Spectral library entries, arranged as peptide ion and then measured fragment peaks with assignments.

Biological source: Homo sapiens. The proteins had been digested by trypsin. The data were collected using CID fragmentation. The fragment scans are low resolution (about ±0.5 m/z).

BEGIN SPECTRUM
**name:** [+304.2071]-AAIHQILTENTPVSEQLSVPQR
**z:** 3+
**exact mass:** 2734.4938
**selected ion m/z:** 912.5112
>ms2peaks
400.33 39 (y_3)
401.27 3 (y_3 iso1)
413.21 7
469.90 6
499.35 5 (y_4)
526.35 8
560.44 3 (b_3)
567.90 5
577.07 5 (b_8++)
586.39 11 (y_5)
632.60 6
634.45 4
641.56 5 (b_9++)
698.58 11 (b_10++)
699.50 5
727.00 6
731.21 5
739.92 10 (b_11-H2O++)
740.62 4
749.21 40 (b_11++)
757.07 9
779.50 3
782.75 4
804.59 10
807.71 12 (b_5-H2O)
839.05 3
845.50 6
846.38 3
847.24 8 (b_13++)
863.97 5
871.99 4
874.92 4
879.82 6
880.64 45
881.61 6
882.71 3
884.68 3
901.01 10
938.76 3
945.84 3
955.01 3 (b_15++)
956.62 3 (y_8)
970.25 5
1019.32 6 (b_16++)
1043.65 5 (y_9)
1047.72 3
1067.00 4
1075.82 20 (b_17++)
1076.73 3
1097.95 6
1105.62 4
1110.44 17 (b_18-H2O++)
1119.38 12 (b_18++)
1151.05 12
1151.83 5
1159.89 100 (b_19-H2O++)
1160.84 10
1168.91 61 (b_19++)
1239.82 26 (y_11)
1240.81 9 (y_11 iso1)
1248.17 3
1282.33 6
1340.85 5 (y_12)
1454.97 4 (y_13)
END SPECTRUM
Match confidence: confident